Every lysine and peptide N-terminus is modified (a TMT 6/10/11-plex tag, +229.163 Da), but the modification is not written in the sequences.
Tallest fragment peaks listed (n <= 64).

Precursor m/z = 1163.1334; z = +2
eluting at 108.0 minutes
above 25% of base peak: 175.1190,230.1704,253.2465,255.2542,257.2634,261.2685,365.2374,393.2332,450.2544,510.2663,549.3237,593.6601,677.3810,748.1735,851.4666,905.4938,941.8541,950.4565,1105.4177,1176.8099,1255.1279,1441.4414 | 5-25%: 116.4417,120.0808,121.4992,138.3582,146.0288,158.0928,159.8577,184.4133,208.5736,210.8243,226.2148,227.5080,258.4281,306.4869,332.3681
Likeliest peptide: YGVQIDIEVLDLLDTFSR [90%]
Modified residues: only the fixed ones | Theoretical neutral mass: 2324.2467 Da | Mass error: +2.4 ppm | Share of listed intensity explained: 40% | Measured neutral mass: 2324.252 Da
Interpreted peaks: 230.1704: intact tag, 905.4938: b6, 851.4666: y7, 510.2663: y4, 450.2544: b2, 677.3810: b4, 393.2332: b1, 365.2374: a1, 175.1190: y1, 549.3237: b3, 120.0808: immonium F, 158.0928: y1-NH3

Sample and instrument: The sample was sourced from Lathyrus oleraceus subsp. oleraceus. Sample conditions: material: seed protein isolate. The sample was digested using trypsin. Which instrument? Q Exactive.